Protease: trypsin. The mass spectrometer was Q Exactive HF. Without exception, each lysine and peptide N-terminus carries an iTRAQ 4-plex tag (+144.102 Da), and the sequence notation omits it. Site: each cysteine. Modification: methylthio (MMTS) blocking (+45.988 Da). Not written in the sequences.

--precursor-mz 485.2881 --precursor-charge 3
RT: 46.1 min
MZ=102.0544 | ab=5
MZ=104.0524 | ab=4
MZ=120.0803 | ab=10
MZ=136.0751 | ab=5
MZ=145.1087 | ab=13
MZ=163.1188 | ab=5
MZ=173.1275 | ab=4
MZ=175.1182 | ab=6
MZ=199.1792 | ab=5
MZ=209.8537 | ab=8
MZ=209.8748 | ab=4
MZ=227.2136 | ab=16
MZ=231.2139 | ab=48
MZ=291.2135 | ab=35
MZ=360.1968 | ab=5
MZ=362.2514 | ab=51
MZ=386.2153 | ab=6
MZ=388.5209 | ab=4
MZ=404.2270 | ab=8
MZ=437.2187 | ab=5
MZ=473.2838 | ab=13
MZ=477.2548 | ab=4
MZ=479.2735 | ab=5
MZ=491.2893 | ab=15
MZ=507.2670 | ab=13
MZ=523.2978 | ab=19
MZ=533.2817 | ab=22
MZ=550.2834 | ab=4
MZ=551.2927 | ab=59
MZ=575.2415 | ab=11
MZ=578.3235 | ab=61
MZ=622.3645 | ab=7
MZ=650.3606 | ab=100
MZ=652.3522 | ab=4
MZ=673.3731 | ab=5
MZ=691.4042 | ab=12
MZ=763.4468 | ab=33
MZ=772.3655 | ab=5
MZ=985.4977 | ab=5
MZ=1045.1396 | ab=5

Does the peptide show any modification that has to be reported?
No, none.

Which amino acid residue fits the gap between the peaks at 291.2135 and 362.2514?
Delta = 71.0379; match: alanine (A) (residue mass 71.0371).

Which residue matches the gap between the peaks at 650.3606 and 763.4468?
The gap comes to 113.0862. The residue that fits is leucine or isoleucine (L/I), residue mass 113.0841.

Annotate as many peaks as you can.
ion	m/z
y1	291.2135
y2	362.2514
y3	491.2893
y4	578.3235
y5	691.4042
b3	404.2270
b4	551.2927
b5	650.3606
b6	763.4468
y3-H2O	473.2838
b3-H2O	386.2153
b4-H2O	533.2817
a4	523.2978
a5	622.3645
imm E	102.0544
imm F	120.0803
cleaved tag	145.1087

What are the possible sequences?
GTTFVLLSEAK
Probability correct: 99%

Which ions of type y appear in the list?
y1, y2, y3, y4 and y5.

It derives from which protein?
Phytocyanin domain-containing protein (TRITD_5Bv1G201860, A0A9R1AQZ7, Triticum turgidum), residues 96 to 106; it is shared, with other genes numbering 4.